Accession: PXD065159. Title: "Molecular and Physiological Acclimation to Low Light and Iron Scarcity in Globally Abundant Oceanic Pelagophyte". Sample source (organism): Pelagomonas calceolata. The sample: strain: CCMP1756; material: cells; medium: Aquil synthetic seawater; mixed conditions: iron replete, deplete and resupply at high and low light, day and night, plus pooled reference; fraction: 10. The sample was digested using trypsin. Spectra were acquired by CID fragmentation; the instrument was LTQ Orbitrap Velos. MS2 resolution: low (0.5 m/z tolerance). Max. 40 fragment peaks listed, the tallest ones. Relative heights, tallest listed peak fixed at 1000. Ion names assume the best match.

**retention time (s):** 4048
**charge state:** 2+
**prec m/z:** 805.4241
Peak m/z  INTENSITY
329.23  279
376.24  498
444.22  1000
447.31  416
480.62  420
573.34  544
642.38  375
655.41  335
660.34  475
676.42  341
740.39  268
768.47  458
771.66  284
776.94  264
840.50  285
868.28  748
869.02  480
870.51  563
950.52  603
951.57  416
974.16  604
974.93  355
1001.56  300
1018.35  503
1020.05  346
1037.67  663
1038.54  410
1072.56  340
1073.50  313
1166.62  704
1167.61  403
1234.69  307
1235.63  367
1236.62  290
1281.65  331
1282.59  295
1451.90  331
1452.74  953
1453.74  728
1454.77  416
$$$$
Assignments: y6 at 740.39 | y8 +PL at 950.52 | y9 +S at 1037.67 | y10 +E at 1166.62 | y11 +D at 1281.65 | b1 +[+229.1629]-V at 329.23 | b2 +D at 444.22 | b3 +E at 573.34 | b4 +S at 660.34 | b6 +PL at 870.51 | b7 +M at 1001.56 | b8 +A at 1072.56 | b9 +Y at 1235.63 | b4-H2O at 642.38 | y8 iso1 at 951.57 | y9 iso1 at 1038.54 | y10 iso1 at 1167.61 | b9 iso1 at 1236.62 | y11 iso1 at 1282.59
First choice: [+229.1629]-VDESPLMAYISR (confidence 0.99)
PTMs: a TMT 6/10/11-plex tag on the N-terminus
Precursor mass error: -3.0 ppm
Explained intensity: 48%
Backbone bonds with an ion: 8 of 11
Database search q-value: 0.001
Species: Pelagomonas calceolata
Measured neutral mass: 1608.834 Da
Order not fixed by the main ion series: P5-L6, I10-R12